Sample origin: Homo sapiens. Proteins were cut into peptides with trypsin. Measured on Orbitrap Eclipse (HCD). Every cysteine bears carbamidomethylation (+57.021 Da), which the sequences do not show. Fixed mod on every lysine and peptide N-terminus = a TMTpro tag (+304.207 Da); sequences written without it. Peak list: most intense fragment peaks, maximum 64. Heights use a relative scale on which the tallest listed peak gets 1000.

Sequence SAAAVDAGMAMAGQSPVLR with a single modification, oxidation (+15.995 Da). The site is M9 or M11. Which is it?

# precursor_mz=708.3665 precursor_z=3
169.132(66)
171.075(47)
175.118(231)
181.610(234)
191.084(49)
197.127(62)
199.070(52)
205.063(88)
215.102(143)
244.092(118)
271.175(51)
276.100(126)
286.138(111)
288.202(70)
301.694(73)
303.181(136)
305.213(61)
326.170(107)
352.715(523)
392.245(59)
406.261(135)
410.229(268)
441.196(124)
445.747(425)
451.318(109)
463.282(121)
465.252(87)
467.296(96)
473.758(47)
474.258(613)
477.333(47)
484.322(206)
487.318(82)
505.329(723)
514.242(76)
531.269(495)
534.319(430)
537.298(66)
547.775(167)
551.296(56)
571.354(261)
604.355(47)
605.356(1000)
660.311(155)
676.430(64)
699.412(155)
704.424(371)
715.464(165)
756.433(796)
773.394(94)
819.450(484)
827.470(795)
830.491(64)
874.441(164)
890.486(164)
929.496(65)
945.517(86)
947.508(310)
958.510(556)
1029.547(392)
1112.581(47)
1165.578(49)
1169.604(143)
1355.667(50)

The site is M9: SAAAVDAGM[+15.9949]AMAGQSPVLR. The observation of y9 at 958.510, y10 at 1029.547 and b10 at 1165.578 is consistent with M9 and inconsistent with M11.

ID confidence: 0.99
Annotation:
169.132,PV-CO internal
175.118,y1
197.127,PV internal
205.063,GM[+15.9949] internal
215.102,VD internal
244.092,DAG internal
271.175,y2-NH3
276.100,AGM[+15.9949] internal
286.138,AVD internal
288.202,y2
305.213,tag ion
392.245,b1
463.282,b2
467.296,y4-NH3
484.322,y4
534.319,b3
571.354,y5
605.356,b4
676.430,a5
699.412,y6
704.424,b5
756.433,y7
819.450,b6
827.470,y8
890.486,b7
929.496,b8-H2O
947.508,b8
958.510,y9
1029.547,y10
1112.581,y11-CH4SO
1165.578,b10
1169.604,y12-CH4SO
1355.667,y14-CH4SO